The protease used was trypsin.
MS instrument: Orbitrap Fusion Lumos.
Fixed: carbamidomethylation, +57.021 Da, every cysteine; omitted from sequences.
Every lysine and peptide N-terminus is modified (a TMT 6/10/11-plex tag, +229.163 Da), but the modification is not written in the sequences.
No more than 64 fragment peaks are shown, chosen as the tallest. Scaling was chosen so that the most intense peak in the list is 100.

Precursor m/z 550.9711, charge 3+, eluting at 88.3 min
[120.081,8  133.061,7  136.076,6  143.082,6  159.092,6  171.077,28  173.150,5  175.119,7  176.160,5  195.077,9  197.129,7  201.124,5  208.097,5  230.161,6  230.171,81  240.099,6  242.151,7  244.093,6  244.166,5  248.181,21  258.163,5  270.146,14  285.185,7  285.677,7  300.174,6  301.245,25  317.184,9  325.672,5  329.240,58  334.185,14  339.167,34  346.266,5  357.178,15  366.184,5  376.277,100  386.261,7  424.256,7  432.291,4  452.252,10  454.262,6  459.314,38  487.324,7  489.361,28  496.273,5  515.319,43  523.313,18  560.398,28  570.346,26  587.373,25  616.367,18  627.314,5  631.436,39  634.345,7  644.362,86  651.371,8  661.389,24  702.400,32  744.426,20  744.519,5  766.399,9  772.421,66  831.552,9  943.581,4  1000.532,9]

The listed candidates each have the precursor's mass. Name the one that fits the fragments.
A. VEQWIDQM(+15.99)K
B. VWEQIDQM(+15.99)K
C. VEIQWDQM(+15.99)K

Pick B, VWEQIDQM(+15.99)K.

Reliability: very high, 99%
Fragment annotation:
m/z 376.28: y1
m/z 523.31: y2
m/z 651.37: y3
m/z 766.40: y4
m/z 329.24: b1
m/z 515.32: b2
m/z 644.36: b3
m/z 772.42: b4
m/z 1000.53: b6
m/z 459.31: y2-CH4SO
m/z 587.37: y3-CH4SO
m/z 634.35: y3-NH3
m/z 702.40: y4-CH4SO
m/z 301.25: a1
m/z 487.32: a2
m/z 616.37: a3
m/z 744.43: a4
m/z 242.15: internal QI
m/z 244.09: internal DQ
m/z 357.18: internal QID
m/z 159.09: immonium W
m/z 230.17: cleaved tag